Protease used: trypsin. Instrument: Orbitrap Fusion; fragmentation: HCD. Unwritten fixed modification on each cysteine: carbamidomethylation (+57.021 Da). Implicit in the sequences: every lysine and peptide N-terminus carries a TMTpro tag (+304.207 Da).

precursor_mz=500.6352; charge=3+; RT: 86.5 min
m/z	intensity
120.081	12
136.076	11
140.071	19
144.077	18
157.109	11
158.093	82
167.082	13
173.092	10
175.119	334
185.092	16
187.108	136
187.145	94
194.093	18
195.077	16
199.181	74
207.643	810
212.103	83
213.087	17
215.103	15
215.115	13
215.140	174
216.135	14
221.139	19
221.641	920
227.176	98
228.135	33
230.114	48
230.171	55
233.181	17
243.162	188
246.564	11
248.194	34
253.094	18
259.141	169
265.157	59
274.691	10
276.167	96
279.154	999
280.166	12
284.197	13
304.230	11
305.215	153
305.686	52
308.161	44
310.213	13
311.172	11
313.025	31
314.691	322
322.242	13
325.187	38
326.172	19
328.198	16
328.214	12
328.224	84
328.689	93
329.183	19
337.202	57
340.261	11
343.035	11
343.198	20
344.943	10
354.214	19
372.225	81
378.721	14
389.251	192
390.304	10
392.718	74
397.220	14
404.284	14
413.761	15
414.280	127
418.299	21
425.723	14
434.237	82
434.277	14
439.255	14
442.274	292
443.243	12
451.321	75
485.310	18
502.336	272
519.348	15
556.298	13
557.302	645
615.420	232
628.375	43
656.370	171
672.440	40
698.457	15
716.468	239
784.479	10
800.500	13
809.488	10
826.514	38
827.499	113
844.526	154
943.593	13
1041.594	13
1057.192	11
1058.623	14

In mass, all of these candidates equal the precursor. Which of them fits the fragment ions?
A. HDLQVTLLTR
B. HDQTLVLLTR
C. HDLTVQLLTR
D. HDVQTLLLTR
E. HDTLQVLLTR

D, i.e. HDVQTLLLTR. How many b and y ions match? 10 for A, 10 for B, 10 for C, 17 for D and 10 for E.

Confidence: near certain
Ions assigned: b2^2 = 279.154 | b1^2 = 221.641 | b2 = 557.302 | y1 = 175.119 | b1 = 442.274 | y4 = 502.336 | y6 = 716.468 | y5 = 615.420 | y3 = 389.251 | TL internal = 215.140 | b3 = 656.370 | y2-NH3 = 259.141 | y7 = 844.526 | cleaved tag = 305.215 | DV-CO internal = 187.108 | a1 = 414.280 | y7-NH3 = 827.499 | LL internal = 227.176 | y2 = 276.167 | TL-CO internal = 187.145 | b3^2 = 328.689 | TLL internal = 328.224 | QT-H2O internal = 212.103 | y1-NH3 = 158.093 | b5-H2O^2 = 434.237 | y3-NH3 = 372.225 | b4^2 = 392.718 | LL-CO internal = 199.181 | QT internal = 230.114 | a3 = 628.375 | y7-H2O = 826.514 | QTL-H2O internal = 325.187 | VQ internal = 228.135 | QTL internal = 343.198 | VQT internal = 329.183 | y4-NH3 = 485.310 | DV internal = 215.103 | y7-H2O^2 = 413.761 | y6-H2O = 698.457 | y9 = 1058.623 | y8 = 943.593 | y9-NH3 = 1041.594 | TLL-H2O internal = 310.213 | b5^2 = 443.243 | y1-H2O = 157.109 | VQT-H2O internal = 311.172 | LLL internal = 340.261